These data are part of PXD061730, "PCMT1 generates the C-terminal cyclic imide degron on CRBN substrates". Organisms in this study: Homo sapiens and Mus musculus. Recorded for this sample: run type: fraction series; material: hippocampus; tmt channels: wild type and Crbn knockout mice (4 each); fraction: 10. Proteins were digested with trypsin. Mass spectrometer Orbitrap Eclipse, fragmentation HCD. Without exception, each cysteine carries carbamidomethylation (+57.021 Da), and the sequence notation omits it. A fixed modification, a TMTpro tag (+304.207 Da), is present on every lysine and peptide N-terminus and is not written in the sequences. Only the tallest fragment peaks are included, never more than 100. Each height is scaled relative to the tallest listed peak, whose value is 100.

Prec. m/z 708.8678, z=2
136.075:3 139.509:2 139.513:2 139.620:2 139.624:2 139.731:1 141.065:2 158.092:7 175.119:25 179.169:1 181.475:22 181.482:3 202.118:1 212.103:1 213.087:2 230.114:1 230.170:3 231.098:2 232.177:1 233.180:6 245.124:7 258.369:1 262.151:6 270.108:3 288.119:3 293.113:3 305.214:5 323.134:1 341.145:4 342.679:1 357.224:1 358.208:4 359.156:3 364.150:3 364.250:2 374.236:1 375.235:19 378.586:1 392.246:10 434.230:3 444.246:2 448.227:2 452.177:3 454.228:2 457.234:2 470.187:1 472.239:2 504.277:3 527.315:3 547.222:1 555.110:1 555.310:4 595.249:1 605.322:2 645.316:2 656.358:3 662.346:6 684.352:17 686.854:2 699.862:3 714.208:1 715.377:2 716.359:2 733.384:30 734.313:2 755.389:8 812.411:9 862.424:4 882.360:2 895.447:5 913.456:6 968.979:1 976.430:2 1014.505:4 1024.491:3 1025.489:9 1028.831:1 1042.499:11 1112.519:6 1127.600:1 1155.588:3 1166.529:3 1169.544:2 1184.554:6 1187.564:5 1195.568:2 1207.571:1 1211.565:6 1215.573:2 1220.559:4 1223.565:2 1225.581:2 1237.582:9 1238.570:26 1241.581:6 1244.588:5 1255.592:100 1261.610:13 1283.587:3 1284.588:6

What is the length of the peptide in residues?
10 residues.

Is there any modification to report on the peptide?
No reportable modification.

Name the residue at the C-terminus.
R, that is, arginine.

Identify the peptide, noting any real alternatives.
#1 SYEAGTEISR, confident

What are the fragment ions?
733.38 [y7]; 175.12 [y1]; 375.24 [y3]; 684.35 [b3]; 1042.50 [b7]; 392.25 [b1]; 812.41 [b5]; 1025.49 [y9]; 755.39 [b4]; 245.12 [y2-17]; 158.09 [y1-17]; 913.46 [b6]; 662.35 [y6]; 262.15 [y2]; 895.45 [b6-18]; 305.21 [tag ion]; 358.21 [y3-17]; 862.42 [y8]; 1014.51 [a7]; 555.31 [b2]; 504.28 [y4]; 699.86 [prec-18(2+)]; 288.12 [int. GTE]; 359.16 [int. EAGT]; 270.11 [int. GTE-18]; 656.36 [a3]; 136.08 [Imm-Y]; 1155.59 [b8]; 1024.49 [b7-18]; 364.15 [int. YEA]; 527.32 [a2]; 364.25 [a1]; 605.32 [y5]; 716.36 [y7-17]; 715.38 [y7-18]; 645.32 [y6-17]; 212.10 [int. AGT-18]; 357.22 [y3-18]; 230.11 [int. AGT]

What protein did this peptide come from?
Gamma-butyrobetaine dioxygenase (BBOX1, O75936, Homo sapiens), residues 351 to 360 (other genes whose proteins hold it: 1).

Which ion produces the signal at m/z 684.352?
You are looking at b3 at m/z 684.352, which corresponds to the first 3 residues (SYE), charge 1+.